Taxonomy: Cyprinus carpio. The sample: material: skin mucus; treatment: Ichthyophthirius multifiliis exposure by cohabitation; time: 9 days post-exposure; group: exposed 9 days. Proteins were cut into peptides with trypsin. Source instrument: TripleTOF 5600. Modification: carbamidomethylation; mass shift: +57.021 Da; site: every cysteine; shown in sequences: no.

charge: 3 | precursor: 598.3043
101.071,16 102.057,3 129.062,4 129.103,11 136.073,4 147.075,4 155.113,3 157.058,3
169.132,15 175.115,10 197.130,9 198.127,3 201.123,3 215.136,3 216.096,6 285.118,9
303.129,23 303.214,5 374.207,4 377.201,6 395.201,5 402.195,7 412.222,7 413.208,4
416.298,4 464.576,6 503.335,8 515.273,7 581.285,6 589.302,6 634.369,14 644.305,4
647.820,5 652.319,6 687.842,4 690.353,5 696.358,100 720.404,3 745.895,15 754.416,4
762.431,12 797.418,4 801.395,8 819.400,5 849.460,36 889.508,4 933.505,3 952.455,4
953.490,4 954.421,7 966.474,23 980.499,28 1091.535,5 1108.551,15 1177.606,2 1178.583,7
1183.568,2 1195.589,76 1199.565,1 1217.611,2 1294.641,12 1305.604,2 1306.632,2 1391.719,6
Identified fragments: 303.214 y2, 416.298 y3, 503.335 y4, 634.369 y5, 762.431 y6, 849.460 y7, 980.499 y8, 1108.551 y9, 1195.589 y10, 1391.719 y12, 696.358 y12^2, 745.895 y13^2, 303.129 b3, 402.195 b4, 1091.535 y9-17, 687.842 y12-17^2, 157.058 b2-18, 285.118 b3-18, 581.285 b6-17, 147.075 a2, 169.132 int. VP-28, 197.130 int. VP, 201.123 int. SI, 216.096 int. SQ, 412.222 int. SQVP, 101.071 imm. Q
Hits:
1. SSQVPVSQMSQMSIKR (confidence 99%)
Molecular formula: C73H129N23O25S2 | Calculated mass: 1791.8971 Da | Mass error: -3.4 ppm | Bonds covered: 11 of 15 | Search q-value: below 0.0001